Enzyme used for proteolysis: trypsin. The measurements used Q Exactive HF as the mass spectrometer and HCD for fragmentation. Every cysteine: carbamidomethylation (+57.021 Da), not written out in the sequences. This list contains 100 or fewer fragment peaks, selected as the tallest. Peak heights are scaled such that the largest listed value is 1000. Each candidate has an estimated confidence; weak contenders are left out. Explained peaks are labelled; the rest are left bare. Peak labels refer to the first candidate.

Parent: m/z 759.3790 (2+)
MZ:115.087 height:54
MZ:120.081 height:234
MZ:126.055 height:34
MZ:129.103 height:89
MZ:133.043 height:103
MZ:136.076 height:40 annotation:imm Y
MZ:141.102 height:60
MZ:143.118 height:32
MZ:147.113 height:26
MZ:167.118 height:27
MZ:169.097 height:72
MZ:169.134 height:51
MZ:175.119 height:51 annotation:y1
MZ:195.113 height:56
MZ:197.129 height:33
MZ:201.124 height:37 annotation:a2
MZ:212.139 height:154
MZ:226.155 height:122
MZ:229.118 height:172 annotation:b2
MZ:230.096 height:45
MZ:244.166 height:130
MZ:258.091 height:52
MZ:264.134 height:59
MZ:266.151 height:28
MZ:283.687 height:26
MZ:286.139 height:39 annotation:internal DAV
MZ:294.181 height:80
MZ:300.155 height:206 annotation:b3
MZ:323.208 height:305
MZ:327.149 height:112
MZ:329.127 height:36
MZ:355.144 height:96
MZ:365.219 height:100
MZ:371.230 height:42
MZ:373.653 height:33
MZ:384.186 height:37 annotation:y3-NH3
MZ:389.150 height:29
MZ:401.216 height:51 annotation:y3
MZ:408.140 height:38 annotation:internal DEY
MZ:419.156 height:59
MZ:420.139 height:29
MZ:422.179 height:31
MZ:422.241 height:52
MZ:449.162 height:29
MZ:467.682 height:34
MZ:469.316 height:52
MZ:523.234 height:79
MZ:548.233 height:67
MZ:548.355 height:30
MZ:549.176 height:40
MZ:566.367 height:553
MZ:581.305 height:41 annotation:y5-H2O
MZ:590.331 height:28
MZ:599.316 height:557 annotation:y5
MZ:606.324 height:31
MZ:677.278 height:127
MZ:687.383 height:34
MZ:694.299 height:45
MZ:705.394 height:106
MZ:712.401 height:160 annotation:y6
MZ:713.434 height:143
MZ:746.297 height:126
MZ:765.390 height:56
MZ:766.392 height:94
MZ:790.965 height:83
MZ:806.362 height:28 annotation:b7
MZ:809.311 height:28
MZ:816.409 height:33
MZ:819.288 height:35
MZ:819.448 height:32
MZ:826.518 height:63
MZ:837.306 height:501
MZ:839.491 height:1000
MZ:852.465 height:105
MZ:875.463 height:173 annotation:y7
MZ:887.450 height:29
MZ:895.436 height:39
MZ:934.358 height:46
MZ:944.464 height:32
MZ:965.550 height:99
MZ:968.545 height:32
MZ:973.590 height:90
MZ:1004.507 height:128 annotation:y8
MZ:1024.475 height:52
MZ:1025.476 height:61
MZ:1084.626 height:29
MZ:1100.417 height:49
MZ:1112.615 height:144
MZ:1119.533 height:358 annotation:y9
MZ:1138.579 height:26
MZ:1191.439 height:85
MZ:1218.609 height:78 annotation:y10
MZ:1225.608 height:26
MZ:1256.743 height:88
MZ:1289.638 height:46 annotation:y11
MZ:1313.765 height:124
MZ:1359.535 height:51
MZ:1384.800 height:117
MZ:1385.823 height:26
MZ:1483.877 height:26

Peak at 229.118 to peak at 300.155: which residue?
The gap amounts to 71.037; the matching residue is alanine (A) at residue mass 71.037.

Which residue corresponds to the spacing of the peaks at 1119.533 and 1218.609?
Between the peaks lies a gap of 99.076, matching valine (V), for which the residue mass is 99.068.

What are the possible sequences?
1. LDAVDEYIPTPER (confidence 99%)

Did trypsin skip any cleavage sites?
No, none.